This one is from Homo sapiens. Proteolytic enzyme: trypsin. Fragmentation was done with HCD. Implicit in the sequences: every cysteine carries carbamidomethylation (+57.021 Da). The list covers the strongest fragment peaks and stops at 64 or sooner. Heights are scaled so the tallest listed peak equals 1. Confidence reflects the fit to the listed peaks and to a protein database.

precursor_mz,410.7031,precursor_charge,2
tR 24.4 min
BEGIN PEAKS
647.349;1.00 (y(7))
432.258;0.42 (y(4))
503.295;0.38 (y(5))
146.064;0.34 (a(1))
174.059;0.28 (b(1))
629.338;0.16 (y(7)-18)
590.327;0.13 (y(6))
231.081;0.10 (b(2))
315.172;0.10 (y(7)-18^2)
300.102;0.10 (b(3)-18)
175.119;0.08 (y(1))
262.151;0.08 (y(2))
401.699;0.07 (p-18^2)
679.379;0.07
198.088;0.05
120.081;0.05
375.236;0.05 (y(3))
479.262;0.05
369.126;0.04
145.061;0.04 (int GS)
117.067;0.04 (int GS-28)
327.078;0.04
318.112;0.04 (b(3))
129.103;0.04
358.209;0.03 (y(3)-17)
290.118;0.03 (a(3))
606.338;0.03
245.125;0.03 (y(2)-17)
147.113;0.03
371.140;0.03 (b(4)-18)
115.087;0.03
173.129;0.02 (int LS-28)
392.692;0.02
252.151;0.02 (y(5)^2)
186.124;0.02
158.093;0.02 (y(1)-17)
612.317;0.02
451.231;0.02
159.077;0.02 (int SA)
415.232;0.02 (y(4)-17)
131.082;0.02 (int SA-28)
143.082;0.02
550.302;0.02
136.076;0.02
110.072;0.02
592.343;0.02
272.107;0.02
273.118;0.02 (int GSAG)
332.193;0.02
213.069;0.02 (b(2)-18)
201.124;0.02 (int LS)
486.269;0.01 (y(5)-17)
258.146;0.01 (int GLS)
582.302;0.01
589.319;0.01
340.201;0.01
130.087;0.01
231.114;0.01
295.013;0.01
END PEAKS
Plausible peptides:
#1 [Acetyl]-MGSAGLSR, confident, 99%
Mods: acetylation on the N-terminus
Molecular formula: C32H57N11O12S
Error: +0.9 ppm
Intensity explained: 84%
Bonds covered: 7 of 7
From protein: Pseudouridylate synthase TRUB2, mitochondrial (TRUB2, O95900)
Protein's organism: Homo sapiens